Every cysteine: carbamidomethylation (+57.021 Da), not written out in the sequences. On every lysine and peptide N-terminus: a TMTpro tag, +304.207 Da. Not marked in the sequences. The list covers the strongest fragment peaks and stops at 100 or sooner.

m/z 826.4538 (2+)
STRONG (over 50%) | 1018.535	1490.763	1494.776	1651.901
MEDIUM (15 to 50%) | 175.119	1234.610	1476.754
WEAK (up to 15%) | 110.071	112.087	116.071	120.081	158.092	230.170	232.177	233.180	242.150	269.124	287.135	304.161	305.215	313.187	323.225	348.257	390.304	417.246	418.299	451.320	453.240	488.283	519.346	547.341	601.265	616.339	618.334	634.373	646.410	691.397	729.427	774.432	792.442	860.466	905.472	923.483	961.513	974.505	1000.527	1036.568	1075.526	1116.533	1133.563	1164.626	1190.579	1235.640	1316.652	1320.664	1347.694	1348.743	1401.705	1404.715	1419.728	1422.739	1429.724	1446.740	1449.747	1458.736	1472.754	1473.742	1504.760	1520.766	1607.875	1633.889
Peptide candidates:
#1 ITDGTMLQAIER | 99%
Modified residues: only the fixed ones | Formula: C64[13C]7H123N17[15N]2O23S | Calculated mass: 1650.8935 Da | Explained intensity: 49% | Cleavages seen: 11 of 11 | Protein match: Coatomer subunit gamma-2 (Copg2, D4ABY2) | Organism: Rattus norvegicus | Observed mass: 1650.893 Da
Identified fragments: 112.087 (imm R-NH3) | 158.092 (y(1)-NH3) | 175.119 (y(1)) | 287.135 (y(2)-NH3) | 304.161 (y(2)) | 305.215 (cleaved tag) | 313.187 (internal LQA) | 390.304 (a(1)) | 417.246 (y(3)) | 418.299 (b(1)) | 488.283 (y(4)) | 519.346 (b(2)) | 616.339 (y(5)) | 634.373 (b(3)) | 691.397 (b(4)) | 729.427 (y(6)) | 774.432 (b(5)-H2O) | 792.442 (b(5)) | 860.466 (y(7)) | 905.472 (b(6)-H2O) | 923.483 (b(6)) | 961.513 (y(8)) | 1000.527 (y(9)-H2O) | 1018.535 (y(9)) | 1036.568 (b(7)) | 1116.533 (y(10)-NH3) | 1133.563 (y(10)) | 1164.626 (b(8)) | 1234.610 (y(11)) | 1348.743 (b(10)) | 1651.901 (prec)

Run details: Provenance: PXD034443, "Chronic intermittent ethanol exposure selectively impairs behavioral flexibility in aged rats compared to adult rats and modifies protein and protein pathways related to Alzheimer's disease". The material is from Rattus norvegicus. Protease used: trypsin. The mass spectrometer used for acquisition was Q Exactive HF.